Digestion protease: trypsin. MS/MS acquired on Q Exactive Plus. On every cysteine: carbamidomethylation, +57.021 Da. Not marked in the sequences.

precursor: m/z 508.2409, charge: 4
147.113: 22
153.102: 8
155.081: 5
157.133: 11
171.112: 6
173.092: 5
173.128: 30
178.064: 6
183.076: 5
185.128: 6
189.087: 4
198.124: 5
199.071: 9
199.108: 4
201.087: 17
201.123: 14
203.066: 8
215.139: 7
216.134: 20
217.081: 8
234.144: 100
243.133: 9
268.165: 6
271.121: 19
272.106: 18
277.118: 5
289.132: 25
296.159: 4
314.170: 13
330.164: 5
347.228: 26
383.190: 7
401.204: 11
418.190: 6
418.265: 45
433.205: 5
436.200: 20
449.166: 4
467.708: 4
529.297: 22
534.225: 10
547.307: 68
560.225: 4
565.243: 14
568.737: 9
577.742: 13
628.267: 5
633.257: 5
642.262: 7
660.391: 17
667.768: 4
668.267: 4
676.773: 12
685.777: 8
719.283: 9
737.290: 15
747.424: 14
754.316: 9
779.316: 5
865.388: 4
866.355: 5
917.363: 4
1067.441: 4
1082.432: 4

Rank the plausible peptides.
CKFEGDKSDSESLEAISK, 99%

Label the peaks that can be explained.
- y1, 147.113
- y2, 234.144
- y3, 347.228
- y4, 418.265
- y5, 547.307
- y6, 660.391
- y7, 747.424
- b2, 289.132
- b3, 436.200
- b4, 565.243
- b6, 737.290
- b7, 865.388
- b9, 1067.441
- b9^2+, 534.225
- b10^2+, 577.742
- b11^2+, 642.262
- b12^2+, 685.777
- y2-H2O, 216.134
- y4-NH3^2+, 201.123
- y5-H2O, 529.297
- b2-H2O, 271.121
- b2-NH3, 272.106
- b3-H2O, 418.190
- b6-H2O, 719.283
- b8-H2O^2+, 467.708
- b10-H2O^2+, 568.737
- b11-H2O^2+, 633.257
- b12-H2O^2+, 676.773
- int. AI-CO, 157.133
- int. EA-CO, 173.092
- int. EA-H2O, 183.076
- int. AI, 185.128
- int. SE-CO, 189.087
- int. SE-H2O, 199.071
- int. EA, 201.087
- int. SD, 203.066
- int. LE-CO, 215.139
- int. SE, 217.081
- int. LE, 243.133
- int. FE, 277.118
- int. LEA-H2O, 296.159
- int. LEA, 314.170
- int. ESL, 330.164
- int. SLEA, 401.204
- int. FEGD, 449.166

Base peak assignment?
For m/z 234.144, the assignment is y2: the last 2 residues (SK), charge 1+.

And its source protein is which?
Uncharacterized protein (PHATRDRAFT_47103, B7G2G3), residues 53 to 70.

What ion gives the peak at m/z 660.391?
The peak at m/z 660.391 belongs to y6, i.e. the last 6 residues (LEAISK), charge 1+.

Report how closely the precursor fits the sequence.
Using the theoretical m/z of 508.2400, one obtains an error of +1.7 ppm.